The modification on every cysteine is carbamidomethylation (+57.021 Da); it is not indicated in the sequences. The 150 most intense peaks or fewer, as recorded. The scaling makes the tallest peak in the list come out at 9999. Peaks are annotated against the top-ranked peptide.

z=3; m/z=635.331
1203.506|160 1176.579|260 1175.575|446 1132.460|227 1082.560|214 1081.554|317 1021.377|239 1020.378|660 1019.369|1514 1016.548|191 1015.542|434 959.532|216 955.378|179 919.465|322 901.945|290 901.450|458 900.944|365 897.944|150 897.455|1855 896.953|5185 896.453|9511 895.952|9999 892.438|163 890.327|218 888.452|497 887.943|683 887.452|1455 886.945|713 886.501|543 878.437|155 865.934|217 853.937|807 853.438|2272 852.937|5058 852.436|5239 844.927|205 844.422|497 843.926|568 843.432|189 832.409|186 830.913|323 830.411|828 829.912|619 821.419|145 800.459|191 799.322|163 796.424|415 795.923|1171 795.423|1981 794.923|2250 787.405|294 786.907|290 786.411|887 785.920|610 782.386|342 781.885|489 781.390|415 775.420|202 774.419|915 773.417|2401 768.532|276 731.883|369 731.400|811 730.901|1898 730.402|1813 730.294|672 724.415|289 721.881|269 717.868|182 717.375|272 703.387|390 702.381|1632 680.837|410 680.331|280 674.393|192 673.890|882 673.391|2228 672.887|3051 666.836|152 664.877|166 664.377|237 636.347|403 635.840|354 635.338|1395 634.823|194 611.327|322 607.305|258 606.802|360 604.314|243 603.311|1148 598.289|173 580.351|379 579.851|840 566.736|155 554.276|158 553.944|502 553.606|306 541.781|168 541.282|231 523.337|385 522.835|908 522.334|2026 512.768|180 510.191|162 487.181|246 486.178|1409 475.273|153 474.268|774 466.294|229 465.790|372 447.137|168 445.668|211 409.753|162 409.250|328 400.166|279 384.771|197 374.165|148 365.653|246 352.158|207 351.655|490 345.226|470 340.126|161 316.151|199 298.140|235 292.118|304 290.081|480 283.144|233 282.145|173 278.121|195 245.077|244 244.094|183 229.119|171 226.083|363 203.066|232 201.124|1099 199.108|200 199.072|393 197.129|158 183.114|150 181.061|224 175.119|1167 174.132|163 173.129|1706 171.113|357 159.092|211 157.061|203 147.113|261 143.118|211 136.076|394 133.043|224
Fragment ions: 175.119 is y1 | 409.250 is y6^2 | 465.790 is y7^2 | 522.334 is y8^2 | 579.851 is y9^2 | 672.887 is y10^2 | 730.402 is y11^2 | 794.923 is y12^2 | 852.436 is y13^2 | 895.952 is y14^2 | 201.124 is b2 | 316.151 is b3 | 800.459 is y6-NH3 | 664.377 is y10-NH3^2 | 721.881 is y11-NH3^2 | 785.920 is y12-H2O^2 | 786.411 is y12-NH3^2 | 843.432 is y13-H2O^2 | 843.926 is y13-NH3^2 | 886.945 is y14-H2O^2 | 183.114 is b2-H2O | 298.140 is b3-H2O | 173.129 is a2 | 203.066 is int SD | 229.119 is int DI | 245.077 is int DE | 447.137 is int SDED | 159.092 is imm(W) | 174.132 is a2 iso1 | 409.753 is y6^2 iso1 | 466.294 is y7^2 iso1 | 522.835 is y8^2 iso1 | 523.337 is y8^2 iso2 | 580.351 is y9^2 iso1 | 664.877 is y10-NH3^2 iso1 | 673.391 is y10^2 iso1 | 673.890 is y10^2 iso2 | 674.393 is y10^2 iso3 | 730.901 is y11^2 iso1 | 731.400 is y11^2 iso2 | 786.907 is y12-NH3^2 iso1 | 787.405 is y12-NH3^2 iso2 | 795.423 is y12^2 iso1 | 795.923 is y12^2 iso2 | 796.424 is y12^2 iso3 | 844.422 is y13-NH3^2 iso1 | 844.927 is y13-NH3^2 iso2 | 852.937 is y13^2 iso1 | 853.438 is y13^2 iso2 | 853.937 is y13^2 iso3 | 887.452 is y14-H2O^2 iso1 | 896.453 is y14^2 iso1 | 896.953 is y14^2 iso2 | 897.455 is y14^2 iso3
Proposed sequence: ISDEDWDIIHRVHLR
Assignment confidence: 99%
Mods: none | Chemical formula: C84H130N26O25 | Explained intensity: 67% | Bond coverage: 10 of 14 | From protein: Peroxisomal multifunctional enzyme type 2 (Hsd17b4, P51660) | Protein positions: 111-125 | Precursor neutral mass: 1902.971 Da
Likely also present: ENPTTFMGHYLHEVAR, 3+, precursor 634.64. Ions: 244.094 is b2 | 345.226 is y3 | 474.268 is y4 | 611.327 is y5 | 724.415 is y6 | 1081.554 is y9

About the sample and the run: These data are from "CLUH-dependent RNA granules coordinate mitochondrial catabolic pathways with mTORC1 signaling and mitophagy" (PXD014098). The biological material was derived from Mus musculus. The sample: material: primary hepatocytes; genotype: liver-specific Cluh knockout. Digestion: trypsin. The peptide ions were fragmented by HCD; the mass spectrometer was Q Exactive.